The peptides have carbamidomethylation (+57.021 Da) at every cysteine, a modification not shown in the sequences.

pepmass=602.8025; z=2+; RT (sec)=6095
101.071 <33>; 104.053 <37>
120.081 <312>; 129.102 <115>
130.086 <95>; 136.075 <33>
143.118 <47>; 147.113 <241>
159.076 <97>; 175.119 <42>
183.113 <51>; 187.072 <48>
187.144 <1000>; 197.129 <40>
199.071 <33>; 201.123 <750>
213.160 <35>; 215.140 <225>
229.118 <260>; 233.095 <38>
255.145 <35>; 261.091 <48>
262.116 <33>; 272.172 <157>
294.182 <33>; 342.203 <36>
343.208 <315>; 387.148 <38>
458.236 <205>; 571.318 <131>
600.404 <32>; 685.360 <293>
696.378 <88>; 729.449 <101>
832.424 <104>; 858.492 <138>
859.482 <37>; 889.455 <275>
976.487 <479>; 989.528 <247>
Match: DLSGFNIDAPR
Confidence: firm, 99%
Modifications: none
Elemental formula: C52H81N15O18
Calculated mass: 1203.5884 Da
Matched intensity: 56%
Bonds covered: 9 of 10
Protein match: Sideroflexin-2 (SFXN2, Q96NB2)
Residues: 4-14
Organism: Homo sapiens
Precursor neutral mass: 1203.590 Da
Labelled peaks: imm F (120.08) | DA-28 internal (159.08) | y1 (175.12) | DA internal (187.07) | a2 (201.12) | b2 (229.12) | y2-17 (255.15) | FN internal (262.12) | y2 (272.17) | y3 (343.21) | y4 (458.24) | y5 (571.32) | y6 (685.36) | y7 (832.42) | y8 (889.46) | y9 (976.49)

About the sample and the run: The sample was prepared from Homo sapiens. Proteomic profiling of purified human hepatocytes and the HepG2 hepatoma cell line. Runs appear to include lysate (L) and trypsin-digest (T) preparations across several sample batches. Ion dissociation was performed by HCD.